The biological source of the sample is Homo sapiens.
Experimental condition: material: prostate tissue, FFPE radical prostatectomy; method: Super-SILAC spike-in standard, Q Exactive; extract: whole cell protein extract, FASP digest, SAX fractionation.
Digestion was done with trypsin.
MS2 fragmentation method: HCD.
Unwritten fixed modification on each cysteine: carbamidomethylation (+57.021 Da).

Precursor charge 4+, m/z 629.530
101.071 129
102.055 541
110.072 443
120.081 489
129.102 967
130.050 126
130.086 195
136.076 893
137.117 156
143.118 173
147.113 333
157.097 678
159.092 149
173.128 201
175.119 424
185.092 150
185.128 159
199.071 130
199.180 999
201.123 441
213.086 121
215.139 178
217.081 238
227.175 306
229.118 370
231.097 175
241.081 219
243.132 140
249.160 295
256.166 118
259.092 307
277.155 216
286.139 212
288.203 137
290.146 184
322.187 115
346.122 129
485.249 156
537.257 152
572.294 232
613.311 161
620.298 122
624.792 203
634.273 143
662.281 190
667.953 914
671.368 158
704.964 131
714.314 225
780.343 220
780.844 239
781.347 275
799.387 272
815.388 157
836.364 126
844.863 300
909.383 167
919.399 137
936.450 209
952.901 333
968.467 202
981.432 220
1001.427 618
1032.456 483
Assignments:
101.071	Imm-Q
102.055	Imm-E
110.072	Imm-H
120.081	Imm-F
129.102	a2
136.076	Imm-Y
157.097	b2
159.092	Imm-W
175.119	y1
185.092	internal PS
199.071	internal SE-18
201.123	internal VE-28
217.081	internal SE
229.118	internal VE
231.097	internal EE-28
241.081	internal EE-18
243.132	y3(2+)
256.166	b3
259.092	internal EE
286.139	internal GVE
322.187	y2
346.122	internal SEE
485.249	y3
537.257	y7(2+)
613.311	y4
667.953	y15(3+)
714.314	y10-17(2+)
780.343	y11(2+)
780.844	y11(2+) isotope
781.347	y11(2+) 2nd isotope
799.387	y5
844.863	y12(2+)
909.383	y13(2+)
936.450	y6
952.901	y14(2+)
1001.427	y15(2+)
Top hit: VGVEEPSEEDQNEHHWQYFR 0.99
Modifications: none | Intensity explained: 65% | Protein match: Sodium/hydrogen exchanger 7 (SLC9A7, Q96T83) | Taxon: Homo sapiens